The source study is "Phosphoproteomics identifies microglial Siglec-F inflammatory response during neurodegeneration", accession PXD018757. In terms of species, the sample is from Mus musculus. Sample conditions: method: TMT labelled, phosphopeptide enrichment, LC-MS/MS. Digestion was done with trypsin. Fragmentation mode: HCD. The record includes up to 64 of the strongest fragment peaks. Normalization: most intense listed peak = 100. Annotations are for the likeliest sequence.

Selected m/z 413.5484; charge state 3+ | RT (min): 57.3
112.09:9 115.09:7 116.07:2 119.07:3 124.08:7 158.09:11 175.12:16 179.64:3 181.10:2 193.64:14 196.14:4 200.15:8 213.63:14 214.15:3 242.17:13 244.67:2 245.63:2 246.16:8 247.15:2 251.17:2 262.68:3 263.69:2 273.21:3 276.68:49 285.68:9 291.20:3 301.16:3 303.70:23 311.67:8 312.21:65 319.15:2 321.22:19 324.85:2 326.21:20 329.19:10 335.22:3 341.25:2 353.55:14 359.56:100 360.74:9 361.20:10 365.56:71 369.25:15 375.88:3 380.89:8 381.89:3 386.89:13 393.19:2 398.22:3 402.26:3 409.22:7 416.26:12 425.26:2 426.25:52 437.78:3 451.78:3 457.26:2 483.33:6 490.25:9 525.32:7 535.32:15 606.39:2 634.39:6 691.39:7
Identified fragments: 112.09: Imm-R-NH3, 158.09: y_1-NH3, 175.12: y_1, 193.64: b_1²⁺, 213.63: y_4-CH4SO²⁺, 242.17: b_2²⁺, 245.63: y_4²⁺, 246.16: y_2, 276.68: b_3-H3PO4²⁺, 326.21: b_4-H3PO4²⁺, 329.19: y_3-CH4SO, 380.89: parent-H3PO4³⁺, 393.19: y_3, 426.25: y_4-CH4SO, 483.33: b_2, 490.25: y_4, 525.32: y_5-CH4SO
Peptide candidates:
  [+229.1629]-RPS[+79.9663]VPM[+15.9949]AR (prob. 99%)
Chemical formula: C46[13C]4H89N15[15N]O16PS; Precursor mass error: +2.3 ppm; Explained intensity: 34%; From protein: Tubulin polyglutamylase complex subunit 1 (Tpgs1, Q99MS8); Residues: 277-284; Protein's organism: Mus musculus; Neutral mass: 1237.623 Da; Order not fixed by the main ion series: S3-V4